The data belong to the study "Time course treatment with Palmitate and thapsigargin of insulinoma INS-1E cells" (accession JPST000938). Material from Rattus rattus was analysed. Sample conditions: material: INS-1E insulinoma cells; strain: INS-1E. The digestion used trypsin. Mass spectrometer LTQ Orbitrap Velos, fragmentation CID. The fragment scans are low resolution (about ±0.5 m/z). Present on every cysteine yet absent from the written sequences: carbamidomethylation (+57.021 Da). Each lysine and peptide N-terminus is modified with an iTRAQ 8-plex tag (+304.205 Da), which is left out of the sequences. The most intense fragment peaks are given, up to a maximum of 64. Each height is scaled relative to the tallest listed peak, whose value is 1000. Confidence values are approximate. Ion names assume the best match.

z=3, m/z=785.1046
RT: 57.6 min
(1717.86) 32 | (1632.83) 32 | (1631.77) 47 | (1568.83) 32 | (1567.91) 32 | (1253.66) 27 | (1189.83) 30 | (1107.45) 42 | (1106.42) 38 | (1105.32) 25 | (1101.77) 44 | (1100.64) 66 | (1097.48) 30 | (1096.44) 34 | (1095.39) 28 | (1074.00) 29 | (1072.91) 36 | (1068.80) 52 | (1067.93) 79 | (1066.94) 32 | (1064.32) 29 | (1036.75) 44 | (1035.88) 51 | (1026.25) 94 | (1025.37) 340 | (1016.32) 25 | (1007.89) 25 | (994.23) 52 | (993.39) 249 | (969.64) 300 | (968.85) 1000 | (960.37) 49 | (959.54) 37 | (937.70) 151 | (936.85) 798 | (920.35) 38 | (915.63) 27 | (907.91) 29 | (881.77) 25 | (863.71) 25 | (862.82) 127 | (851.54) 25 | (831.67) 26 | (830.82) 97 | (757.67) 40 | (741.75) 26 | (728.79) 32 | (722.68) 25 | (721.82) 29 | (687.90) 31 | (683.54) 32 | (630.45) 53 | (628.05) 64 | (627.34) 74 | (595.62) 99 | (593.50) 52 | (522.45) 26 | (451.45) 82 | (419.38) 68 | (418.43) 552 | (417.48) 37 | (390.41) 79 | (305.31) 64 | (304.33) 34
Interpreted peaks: a1 = 390.41 | b1 = 418.43 | b1 13C = 419.38 | y1 = 451.45 | y2 = 522.45 | y3 = 593.50 | y8++ = 627.34 | b3 = 630.45 | y5 = 851.54 | y12++ = 862.82 | y14-H2O++ = 959.54 | y14++ = 968.85 | b7 = 1100.64 | b7 13C = 1101.77 | y8 = 1253.66
Assignment: IPDEIIDM[Oxidation]VREEAAK - 90%
PTMs: oxidation on M8
Precursor mass error: +4.2 ppm
Intensity explained: 39%
Bond coverage: 7 of 14
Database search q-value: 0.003
Residues whose order the peaks leave open: P2-D3, E4-D7, M8-R10